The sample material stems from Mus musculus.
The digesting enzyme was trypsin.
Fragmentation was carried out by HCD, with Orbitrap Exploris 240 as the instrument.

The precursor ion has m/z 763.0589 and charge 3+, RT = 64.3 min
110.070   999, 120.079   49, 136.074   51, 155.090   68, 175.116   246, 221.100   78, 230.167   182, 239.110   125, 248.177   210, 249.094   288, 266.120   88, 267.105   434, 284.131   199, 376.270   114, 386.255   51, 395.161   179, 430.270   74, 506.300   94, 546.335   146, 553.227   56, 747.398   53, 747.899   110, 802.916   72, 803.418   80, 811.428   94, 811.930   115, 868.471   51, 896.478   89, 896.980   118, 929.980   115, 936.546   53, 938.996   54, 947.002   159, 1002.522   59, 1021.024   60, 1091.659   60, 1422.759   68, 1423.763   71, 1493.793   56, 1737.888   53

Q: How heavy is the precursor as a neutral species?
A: 2286.155 Da [(m/z − 1.00728) × 3].

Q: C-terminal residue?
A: Residue: arginine (R).

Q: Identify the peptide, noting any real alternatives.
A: (+42.01)-SHQTGIQASEDVK(+229.16)EIFAR
Match confidence: 0.99
Not ruled out: none

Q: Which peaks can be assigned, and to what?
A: 110.070: imm H, 267.105: b2, 249.094: b2-H2O, 175.116: y1, 230.167: tag ion, 395.161: b3, 947.002: y15^2+, 546.335: y7^2+, 239.110: a2, 896.980: y14^2+ iso1, 811.930: y12^2+ iso1, 506.300: y4, 811.428: y12^2+, 896.478: y14^2+, 266.120: int(HQ), 803.418: y12-NH3^2+ iso1, 802.916: y12-NH3^2+, 1423.763: y10 iso1, 1422.759: y10, 1091.659: y7, 1002.522: y16-NH3^2+, 1493.793: y11, 553.227: b5, 747.398: y11^2+, 120.079: imm F

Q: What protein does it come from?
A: Twinfilin-1 (Twf1, Q91YR1), residues 2 to 19.

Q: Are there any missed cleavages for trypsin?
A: 1 altogether: after K13.

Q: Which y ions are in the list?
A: y1, y4, y7, y10, y11, y12, y14 and y15.